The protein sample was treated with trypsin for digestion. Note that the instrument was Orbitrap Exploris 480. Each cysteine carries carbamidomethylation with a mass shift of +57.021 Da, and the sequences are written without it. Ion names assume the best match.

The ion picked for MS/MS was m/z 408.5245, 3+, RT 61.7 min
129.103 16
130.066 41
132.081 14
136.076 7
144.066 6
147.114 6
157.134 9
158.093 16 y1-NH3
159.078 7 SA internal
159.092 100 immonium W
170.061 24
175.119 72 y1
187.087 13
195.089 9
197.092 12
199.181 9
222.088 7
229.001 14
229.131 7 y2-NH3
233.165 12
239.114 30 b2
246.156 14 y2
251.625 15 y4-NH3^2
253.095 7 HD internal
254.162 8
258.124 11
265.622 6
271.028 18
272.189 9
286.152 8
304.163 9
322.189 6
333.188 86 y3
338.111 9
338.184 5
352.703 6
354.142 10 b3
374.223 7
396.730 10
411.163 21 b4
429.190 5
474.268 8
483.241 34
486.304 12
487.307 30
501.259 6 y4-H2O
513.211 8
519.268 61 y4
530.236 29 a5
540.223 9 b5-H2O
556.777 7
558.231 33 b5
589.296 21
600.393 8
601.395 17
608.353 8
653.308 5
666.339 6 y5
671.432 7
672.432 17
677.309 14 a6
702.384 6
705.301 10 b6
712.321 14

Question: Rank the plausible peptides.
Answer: {"THDGFFWSAR": "high, 99%"}